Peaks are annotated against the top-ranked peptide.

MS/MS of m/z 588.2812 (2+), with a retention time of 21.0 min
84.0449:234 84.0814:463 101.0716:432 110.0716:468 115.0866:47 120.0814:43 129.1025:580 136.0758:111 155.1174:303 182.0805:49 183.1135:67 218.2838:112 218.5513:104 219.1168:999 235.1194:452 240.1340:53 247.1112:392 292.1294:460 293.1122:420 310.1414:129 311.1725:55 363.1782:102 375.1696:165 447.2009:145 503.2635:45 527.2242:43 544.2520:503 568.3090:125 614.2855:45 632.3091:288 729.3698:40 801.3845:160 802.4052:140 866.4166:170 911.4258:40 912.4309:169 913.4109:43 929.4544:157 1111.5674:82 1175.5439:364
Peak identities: imm. E-H2O at 84.0449, imm. K-NH3 at 84.0814, imm. Q at 101.0716, imm. H at 110.0716, imm. Y at 136.0758, y1 at 182.0805, b2-CH4SO at 183.1135, a2 at 219.1168, int. PH at 235.1194, b2 at 247.1112, y2-H2O at 292.1294, y2-NH3 at 293.1122, y2 at 310.1414, b3-CH4SO at 311.1725, int. PHQ at 363.1782, b3 at 375.1696, y3 at 447.2009, b4 at 503.2635, y4-NH3 at 527.2242, y4 at 544.2520, b5-CH4SO at 568.3090, b5-H2O at 614.2855, b5 at 632.3091, b6 at 729.3698, y6 at 801.3845, b7 at 866.4166, y7-H2O at 911.4258, y7-NH3 at 912.4309, y7 at 929.4544
Match: M[Oxidation]VQKEPHQY - very high, 99%
PTMs: oxidation on M1; Chemical formula: C51H78N14O16S; Error: +3.2 ppm; Intensity explained: 79%; Backbone bonds with an ion: 7 of 8; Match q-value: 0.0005; Observed mass: 1174.548 Da; Order not shown by the fragments: M1-V2

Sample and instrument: The sample originates from Homo sapiens. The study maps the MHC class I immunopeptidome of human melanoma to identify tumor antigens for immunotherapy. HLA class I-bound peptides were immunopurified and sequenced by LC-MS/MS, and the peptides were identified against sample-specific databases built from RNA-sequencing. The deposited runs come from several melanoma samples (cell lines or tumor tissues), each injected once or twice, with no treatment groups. Experimental condition: extract: MHC class I immunoprecipitated peptides. Peptides analyzed as is, no protease digest. Instrument = orbitrap.